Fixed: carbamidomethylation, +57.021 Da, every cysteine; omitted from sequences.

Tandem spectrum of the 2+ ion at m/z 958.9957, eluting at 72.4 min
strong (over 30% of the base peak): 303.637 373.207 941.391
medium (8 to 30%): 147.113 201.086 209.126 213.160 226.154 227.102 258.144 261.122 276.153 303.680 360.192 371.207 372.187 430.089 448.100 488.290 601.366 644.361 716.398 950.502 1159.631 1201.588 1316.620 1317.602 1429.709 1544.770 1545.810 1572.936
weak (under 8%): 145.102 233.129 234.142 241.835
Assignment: KPYVLN[Deamidated]DLEAEASLPEK
Chance of being right: 99%
Other possibilities: none
Calculated monoisotopic mass: 1915.9779 Da; Bonds covered: 8 of 16; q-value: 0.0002; Species: Homo sapiens; Order taken from the database: K1-P2, Y3-V4, D7-E11, A12-L14
Fragment ions:
147.113 → y1+
276.153 → y2+
373.207 → y3+
644.361 → y6+
1201.588 → y11+
1316.620 → y12+
1429.709 → y13+
226.154 → b2+
488.290 → b4+
601.366 → b5+
716.398 → b6+
1544.770 → b14+
258.144 → y2-H2O+
209.126 → b2-NH3+
371.207 → b3-H2O+
372.187 → b3-NH3+
201.086 → internal EA
213.160 → internal VL
227.102 → internal PE
233.129 → internal PY-CO
261.122 → internal PY
360.192 → internal PYV

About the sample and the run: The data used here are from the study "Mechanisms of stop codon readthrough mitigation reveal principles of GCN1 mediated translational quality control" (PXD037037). Species listed for the study: Caenorhabditis elegans and Homo sapiens. The proteins underwent trypsin digestion. Setup: Q Exactive HF, HCD.